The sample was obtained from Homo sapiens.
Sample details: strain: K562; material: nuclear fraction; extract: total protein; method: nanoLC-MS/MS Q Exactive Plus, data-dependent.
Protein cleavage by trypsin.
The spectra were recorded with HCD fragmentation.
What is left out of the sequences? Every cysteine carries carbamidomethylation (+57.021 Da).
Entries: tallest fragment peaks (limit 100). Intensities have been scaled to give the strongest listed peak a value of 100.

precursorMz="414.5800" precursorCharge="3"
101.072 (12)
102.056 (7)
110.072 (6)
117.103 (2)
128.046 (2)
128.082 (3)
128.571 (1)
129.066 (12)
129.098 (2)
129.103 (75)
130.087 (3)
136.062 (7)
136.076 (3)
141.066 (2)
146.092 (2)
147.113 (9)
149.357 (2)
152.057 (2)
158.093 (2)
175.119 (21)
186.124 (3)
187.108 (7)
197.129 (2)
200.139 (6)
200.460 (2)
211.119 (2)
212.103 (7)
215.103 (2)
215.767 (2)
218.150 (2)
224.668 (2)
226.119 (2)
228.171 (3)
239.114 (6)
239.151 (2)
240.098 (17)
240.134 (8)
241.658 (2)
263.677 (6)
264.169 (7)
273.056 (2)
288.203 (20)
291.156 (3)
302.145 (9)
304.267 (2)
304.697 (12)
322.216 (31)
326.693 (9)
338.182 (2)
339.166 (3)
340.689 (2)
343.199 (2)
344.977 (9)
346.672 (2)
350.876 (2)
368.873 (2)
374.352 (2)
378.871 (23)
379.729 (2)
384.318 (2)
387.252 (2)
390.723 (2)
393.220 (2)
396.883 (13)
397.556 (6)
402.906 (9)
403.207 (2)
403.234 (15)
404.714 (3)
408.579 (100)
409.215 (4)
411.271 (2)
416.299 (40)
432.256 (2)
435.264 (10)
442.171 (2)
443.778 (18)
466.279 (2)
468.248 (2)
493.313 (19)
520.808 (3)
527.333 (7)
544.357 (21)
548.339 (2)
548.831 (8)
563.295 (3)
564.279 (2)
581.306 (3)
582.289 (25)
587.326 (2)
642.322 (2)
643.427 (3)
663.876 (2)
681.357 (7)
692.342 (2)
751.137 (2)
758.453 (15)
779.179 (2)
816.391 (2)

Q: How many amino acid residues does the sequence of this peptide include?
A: The peptide has 10 residues.

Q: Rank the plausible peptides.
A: QQVKDVQKLR (0.90)

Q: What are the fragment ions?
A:
ion	m/z
y1	175.119
y2	288.203
y3	416.299
y4	544.357
y5	643.427
y5++	322.216
y6	758.453
y6++	379.729
y7++	443.778
y8++	493.313
y1-NH3	158.093
y3-NH3++	200.139
y4-NH3	527.333
y4-NH3++	264.169
y7-NH3++	435.264
y9-H2O++	548.339
y9-NH3++	548.831
b2-H2O	239.114
b2-NH3	240.098
b3-H2O	338.182
b3-NH3	339.166
b4-H2O	466.279
b5-H2O	581.306
b5-NH3	582.289
b5-H2O++	291.156
b6-NH3	681.357
b6-H2O++	340.689
a1	101.072
prec-H2O+++	408.579
internal DV-CO	187.108
internal DV	215.103
internal VK	228.171
internal VKD	343.199